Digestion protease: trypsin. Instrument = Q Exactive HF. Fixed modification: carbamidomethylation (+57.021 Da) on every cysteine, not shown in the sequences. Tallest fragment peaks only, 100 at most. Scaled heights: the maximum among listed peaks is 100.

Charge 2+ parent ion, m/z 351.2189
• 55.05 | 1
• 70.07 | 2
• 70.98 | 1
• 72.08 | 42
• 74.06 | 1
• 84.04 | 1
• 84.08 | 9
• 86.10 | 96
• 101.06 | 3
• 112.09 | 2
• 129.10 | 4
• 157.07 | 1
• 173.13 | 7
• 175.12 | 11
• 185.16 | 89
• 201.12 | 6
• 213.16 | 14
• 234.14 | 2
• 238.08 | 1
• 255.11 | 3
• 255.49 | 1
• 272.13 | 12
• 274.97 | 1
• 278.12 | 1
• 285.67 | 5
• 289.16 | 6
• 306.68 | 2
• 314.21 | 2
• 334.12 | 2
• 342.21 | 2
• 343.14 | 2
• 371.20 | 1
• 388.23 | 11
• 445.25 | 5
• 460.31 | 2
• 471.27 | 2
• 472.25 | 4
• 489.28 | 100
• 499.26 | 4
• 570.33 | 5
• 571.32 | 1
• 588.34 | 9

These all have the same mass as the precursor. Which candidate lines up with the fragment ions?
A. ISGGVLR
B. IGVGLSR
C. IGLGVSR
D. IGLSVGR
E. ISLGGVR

E, sequence ISLGGVR. The counts of b and y ions that match are 3 for A, 2 for B, 2 for C, 2 for D and 5 for E.

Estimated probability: 95%
Fragment assignments:
m/z 72.08: imm(V)
m/z 86.10: imm(L/I)
m/z 112.09: imm(R-17)
m/z 173.13: a2
m/z 175.12: y1
m/z 201.12: b2
m/z 285.67: y6-18^2
m/z 314.21: b3
m/z 342.21: precursor-18^2
m/z 371.20: y4-17
m/z 388.23: y4
m/z 570.33: y6-18
m/z 571.32: y6-17
m/z 588.34: y6